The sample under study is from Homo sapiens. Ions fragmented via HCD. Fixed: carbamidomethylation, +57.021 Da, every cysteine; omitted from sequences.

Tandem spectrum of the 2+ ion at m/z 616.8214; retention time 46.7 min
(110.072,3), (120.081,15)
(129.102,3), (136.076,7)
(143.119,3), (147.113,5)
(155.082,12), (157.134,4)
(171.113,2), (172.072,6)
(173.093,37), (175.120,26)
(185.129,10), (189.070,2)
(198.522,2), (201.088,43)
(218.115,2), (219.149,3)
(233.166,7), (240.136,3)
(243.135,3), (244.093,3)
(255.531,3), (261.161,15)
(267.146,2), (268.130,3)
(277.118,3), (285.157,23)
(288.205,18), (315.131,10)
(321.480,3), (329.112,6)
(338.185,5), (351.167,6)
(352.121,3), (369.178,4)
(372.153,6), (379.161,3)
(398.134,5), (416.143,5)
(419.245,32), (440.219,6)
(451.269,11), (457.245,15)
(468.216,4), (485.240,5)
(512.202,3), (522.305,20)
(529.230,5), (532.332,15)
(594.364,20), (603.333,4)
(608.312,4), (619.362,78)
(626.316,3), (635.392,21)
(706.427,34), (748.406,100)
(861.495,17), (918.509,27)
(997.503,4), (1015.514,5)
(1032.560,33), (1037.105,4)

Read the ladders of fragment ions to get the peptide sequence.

The 2+ precursor at m/z 616.8214 corresponds to a neutral mass of 1231.628 Da.

Here is the y series, read from the C-terminus and starting from water plus a proton (19.018):
y1 175.120: +156.102 = R
y2 288.205: +113.085 = L/I
y3 419.245: +131.040 = M
y4 532.332: +113.087 = L/I
y5 619.362: +87.030 = S
y6 748.406: +129.044 = E
y7 861.495: +113.089 = L/I
y8 918.509: +57.014 = G
y9 1032.560: +114.051 = N
Taking the last y ion from MH+ leaves 200.08 = possibly A + E (order not shown)

b series, reading in from the N-terminus, initial value a proton (1.007):
b2 201.088: +200.081 = possibly A + E (order not shown)
b3 315.131: +114.043 = N
b4 372.153: +57.022 = G
b5 485.240: +113.087 = L/I

Result: <200.081>NGLESLMLR, incomplete where a mass is shown. I and L are not distinguished.

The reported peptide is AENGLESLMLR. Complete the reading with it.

200.081: AE, 200.080 by calculation
Total: 1231.623 Da calculated, 1231.628 Da from the precursor.

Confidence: firm, 99%
Ions assigned: 143.119: int. GL-CO; 171.113: int. GL; 172.072: int. NG; 173.093: a2; 175.120: y1; 201.088: b2; 243.135: int. LE; 244.093: int. EN; 285.157: int. NGL; 288.205: y2; 315.131: b3; 372.153: b4; 419.245: y3; 457.245: a5; 468.216: b5-NH3; 485.240: b5; 532.332: y4; 608.312: parent-NH3^2; 619.362: y5; 748.406: y6; 861.495: y7; 918.509: y8; 1032.560: y9